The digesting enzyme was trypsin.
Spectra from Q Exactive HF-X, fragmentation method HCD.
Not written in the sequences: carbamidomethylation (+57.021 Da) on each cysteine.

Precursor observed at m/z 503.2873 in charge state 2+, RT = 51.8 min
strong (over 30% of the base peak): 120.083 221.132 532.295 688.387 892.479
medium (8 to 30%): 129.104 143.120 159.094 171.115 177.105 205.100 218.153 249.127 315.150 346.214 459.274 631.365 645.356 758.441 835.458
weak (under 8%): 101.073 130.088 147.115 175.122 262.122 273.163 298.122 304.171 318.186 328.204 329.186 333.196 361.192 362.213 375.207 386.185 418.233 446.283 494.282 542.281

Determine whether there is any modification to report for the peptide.
Nope.

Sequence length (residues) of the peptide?
9 residues long.

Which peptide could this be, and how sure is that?
LGFGVWQAK - 99%

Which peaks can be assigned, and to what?
  101.073 Q immonium
  120.083 F immonium
  129.104 y(1)-H2O
  130.088 y(1)-NH3
  143.120 a(2)
  147.115 y(1)
  159.094 W immonium
  171.115 b(2)
  177.105 int. GF-CO
  205.100 int. GF
  218.153 y(2)
  262.122 int. GFG
  304.171 int. FGV
  315.150 int. WQ
  318.186 b(3)
  328.204 y(3)-H2O
  329.186 y(3)-NH3
  346.214 y(3)
  361.192 int. GFGV
  375.207 b(4)
  386.185 int. WQA
  418.233 y(7)++
  494.282 parent-H2O++
  532.295 y(4)
  631.365 y(5)
  688.387 y(6)
  835.458 y(7)
  892.479 y(8)